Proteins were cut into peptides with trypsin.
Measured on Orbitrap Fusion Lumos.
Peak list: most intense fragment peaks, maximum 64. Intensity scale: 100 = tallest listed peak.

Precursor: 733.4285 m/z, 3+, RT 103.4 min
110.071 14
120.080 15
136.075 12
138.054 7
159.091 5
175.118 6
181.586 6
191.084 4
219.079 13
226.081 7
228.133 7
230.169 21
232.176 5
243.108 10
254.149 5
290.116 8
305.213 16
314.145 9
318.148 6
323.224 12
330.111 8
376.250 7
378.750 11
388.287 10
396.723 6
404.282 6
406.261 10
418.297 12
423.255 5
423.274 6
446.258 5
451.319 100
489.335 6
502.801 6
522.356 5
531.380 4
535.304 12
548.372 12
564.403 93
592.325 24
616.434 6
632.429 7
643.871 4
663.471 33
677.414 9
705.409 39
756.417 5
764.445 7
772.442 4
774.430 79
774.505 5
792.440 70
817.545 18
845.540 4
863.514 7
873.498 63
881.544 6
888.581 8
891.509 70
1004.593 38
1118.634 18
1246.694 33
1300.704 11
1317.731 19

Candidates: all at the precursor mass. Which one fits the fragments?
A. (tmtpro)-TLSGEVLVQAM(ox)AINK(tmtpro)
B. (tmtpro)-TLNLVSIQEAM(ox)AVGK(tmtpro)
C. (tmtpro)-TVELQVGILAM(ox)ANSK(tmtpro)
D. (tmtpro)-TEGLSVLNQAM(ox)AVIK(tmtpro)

Best fit: D
Matched b and y ions by option: 5 for A, 3 for B, 2 for C and 14 for D.

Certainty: near certain
Peak annotations:
int. AM(ox)-CO	191.084
int. AM(ox)	219.079
int. LN	228.133
int. NQ	243.108
int. AM(ox)A	290.116
tag ion	305.213
int. NQA	314.145
int. M(ox)AV	318.148
b1	406.261
y1	451.319
b2	535.304
y2	564.403
b3	592.325
y3	663.471
a4	677.414
b4	705.409
a5	764.445
b5-H2O	774.430
b5	792.440
y5-CH4SO	817.545
a6	863.514
b6-H2O	873.498
y5	881.544
y6-CH4SO	888.581
b6	891.509
b7	1004.593
b8	1118.634
b9	1246.694
b10-NH3	1300.704
b10	1317.731